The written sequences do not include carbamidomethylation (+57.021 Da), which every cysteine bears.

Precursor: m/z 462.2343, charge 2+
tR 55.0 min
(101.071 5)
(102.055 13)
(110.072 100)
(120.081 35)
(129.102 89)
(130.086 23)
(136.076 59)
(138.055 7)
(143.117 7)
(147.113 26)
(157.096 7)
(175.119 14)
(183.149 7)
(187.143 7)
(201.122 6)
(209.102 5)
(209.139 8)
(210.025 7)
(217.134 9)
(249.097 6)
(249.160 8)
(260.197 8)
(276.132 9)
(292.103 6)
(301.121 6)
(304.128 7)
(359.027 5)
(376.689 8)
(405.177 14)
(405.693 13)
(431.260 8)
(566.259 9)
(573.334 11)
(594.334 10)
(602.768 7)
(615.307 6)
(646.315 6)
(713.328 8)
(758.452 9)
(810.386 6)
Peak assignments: 147.113 is y(1), 566.259 is y(5), 713.328 is y(6), 810.386 is y(7), 405.693 is y(7) 2+, 129.102 is y(1)-H2O, 130.086 is y(1)-NH3, 183.149 is a(2), 120.081 is imm F
Peptide: IPFTTCGK, firm
Calculated monoisotopic mass: 922.4582 Da
Protein's organism: Mus musculus
Precursor neutral mass: 922.454 Da
Order not fixed by the main ion series: T4-G7

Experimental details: Sample origin: Mus musculus. Experimental condition: genotype: wild type; material: lung; extract: integral membrane fraction (carbonate-extracted); time: adult. Peptides were generated by digestion with trypsin.